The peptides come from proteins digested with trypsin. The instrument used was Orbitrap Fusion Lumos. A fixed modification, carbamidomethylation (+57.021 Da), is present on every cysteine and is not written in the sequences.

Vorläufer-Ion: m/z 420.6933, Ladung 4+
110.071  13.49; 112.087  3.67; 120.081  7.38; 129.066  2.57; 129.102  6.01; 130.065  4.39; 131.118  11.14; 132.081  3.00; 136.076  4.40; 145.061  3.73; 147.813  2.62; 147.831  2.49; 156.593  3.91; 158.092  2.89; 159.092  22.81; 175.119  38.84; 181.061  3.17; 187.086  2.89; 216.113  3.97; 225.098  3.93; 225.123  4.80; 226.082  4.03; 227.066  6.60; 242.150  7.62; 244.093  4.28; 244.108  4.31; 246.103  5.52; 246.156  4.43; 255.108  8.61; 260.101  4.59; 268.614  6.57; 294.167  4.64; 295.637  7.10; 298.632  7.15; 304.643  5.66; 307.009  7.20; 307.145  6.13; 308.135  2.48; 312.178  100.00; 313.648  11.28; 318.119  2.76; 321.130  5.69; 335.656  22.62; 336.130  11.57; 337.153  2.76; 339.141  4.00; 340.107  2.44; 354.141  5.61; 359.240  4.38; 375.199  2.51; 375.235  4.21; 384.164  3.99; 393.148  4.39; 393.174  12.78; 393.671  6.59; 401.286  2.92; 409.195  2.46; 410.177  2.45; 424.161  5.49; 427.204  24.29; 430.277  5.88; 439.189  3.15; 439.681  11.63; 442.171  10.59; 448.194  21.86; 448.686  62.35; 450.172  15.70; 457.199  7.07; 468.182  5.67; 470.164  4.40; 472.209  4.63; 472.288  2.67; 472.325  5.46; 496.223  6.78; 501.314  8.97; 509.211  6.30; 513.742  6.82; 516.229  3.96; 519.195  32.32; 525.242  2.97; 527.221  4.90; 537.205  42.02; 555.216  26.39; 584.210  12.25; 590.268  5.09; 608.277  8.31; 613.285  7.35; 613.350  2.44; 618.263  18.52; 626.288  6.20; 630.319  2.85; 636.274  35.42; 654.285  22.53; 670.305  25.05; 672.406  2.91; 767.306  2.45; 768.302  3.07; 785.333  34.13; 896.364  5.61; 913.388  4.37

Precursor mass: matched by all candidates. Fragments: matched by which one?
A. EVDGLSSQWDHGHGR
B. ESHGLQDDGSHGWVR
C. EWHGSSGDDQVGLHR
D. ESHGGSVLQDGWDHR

D, which is ESHGGSVLQDGWDHR.

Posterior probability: 0.99
Fragment matches: 110.071 = imm(H); 112.087 = imm(R-17); 145.061 = GS internal; 156.593 = y2^2+; 158.092 = y1-17; 159.092 = imm(W); 175.119 = y1; 216.113 = GW-28 internal; 225.098 = SH internal; 242.150 = LQ internal; 244.093 = QD internal; 244.108 = GW internal; 294.167 = y2-18; 298.632 = y4-17^2+; 307.145 = y4^2+; 312.178 = y2; 335.656 = y5^2+; 336.130 = b3-18; 339.141 = SHGG internal; 354.141 = b3; 384.164 = y6-18^2+; 393.148 = b4-18; 393.174 = y6^2+; 409.195 = y3-18; 410.177 = y3-17; 427.204 = y3; 448.194 = y7-18^2+; 448.686 = y7-17^2+; 450.172 = b5-18; 457.199 = y7^2+; 468.182 = b5; 513.742 = y8^2+; 527.221 = a6; 537.205 = b6-18; 555.216 = b6; 613.285 = y4; 626.288 = a7; 636.274 = b7-18; 654.285 = b7; 670.305 = y5; 768.302 = y6-17; 785.333 = y6; 896.364 = y7-17; 913.388 = y7